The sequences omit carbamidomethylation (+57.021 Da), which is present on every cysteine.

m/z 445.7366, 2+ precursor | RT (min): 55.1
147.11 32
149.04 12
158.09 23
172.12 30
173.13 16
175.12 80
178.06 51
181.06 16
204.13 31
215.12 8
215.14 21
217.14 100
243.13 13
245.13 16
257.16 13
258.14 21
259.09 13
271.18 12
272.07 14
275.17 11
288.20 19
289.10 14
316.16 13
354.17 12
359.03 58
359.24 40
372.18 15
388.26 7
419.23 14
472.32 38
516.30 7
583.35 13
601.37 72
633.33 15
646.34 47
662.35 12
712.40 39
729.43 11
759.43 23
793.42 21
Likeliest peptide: CQELALR with an M+1 precursor
Chance of being right: 90%
Next best: MLEEIQK 10%
Elemental formula: C36H64N12O12S
Backbone bonds with an ion: 6 of 6
Measured neutral mass: 889.459 Da (M+1 peak)
Fragment assignments (top candidate): 175.12 y(1), 288.20 y(2), 359.24 y(3), 472.32 y(4), 601.37 y(5), 729.43 y(6), 289.10 b(2), 158.09 y(1)-17, 271.18 y(2)-17, 583.35 y(5)-18, 712.40 y(6)-17, 272.07 b(2)-17

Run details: The origin of the sample is Homo sapiens. Protease used: trypsin. Data were collected on Q Exactive HF.